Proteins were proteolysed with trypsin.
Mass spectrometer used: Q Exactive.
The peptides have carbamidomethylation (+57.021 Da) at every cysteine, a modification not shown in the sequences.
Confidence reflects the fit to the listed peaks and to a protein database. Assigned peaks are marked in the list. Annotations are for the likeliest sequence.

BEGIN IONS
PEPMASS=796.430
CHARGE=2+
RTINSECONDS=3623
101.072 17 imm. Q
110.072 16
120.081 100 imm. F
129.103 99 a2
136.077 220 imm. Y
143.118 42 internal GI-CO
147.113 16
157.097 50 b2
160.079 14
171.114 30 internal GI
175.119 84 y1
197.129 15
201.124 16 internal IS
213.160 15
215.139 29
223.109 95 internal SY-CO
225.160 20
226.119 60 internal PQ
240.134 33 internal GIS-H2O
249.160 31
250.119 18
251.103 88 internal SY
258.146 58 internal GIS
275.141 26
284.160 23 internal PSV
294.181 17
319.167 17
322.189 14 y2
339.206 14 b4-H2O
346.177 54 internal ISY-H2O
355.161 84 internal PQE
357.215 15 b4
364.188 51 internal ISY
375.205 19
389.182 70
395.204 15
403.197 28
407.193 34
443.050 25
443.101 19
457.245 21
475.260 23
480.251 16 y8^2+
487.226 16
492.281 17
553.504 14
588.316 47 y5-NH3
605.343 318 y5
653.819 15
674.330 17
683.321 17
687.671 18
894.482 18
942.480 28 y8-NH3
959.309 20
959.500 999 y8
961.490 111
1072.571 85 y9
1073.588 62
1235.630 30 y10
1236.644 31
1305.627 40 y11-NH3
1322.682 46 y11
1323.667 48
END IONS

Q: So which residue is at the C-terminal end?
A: R (arginine).

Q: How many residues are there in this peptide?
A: A total of 14 residues.

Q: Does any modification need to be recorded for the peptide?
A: None.

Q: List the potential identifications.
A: VGISYLPQEPSVFR - almost certain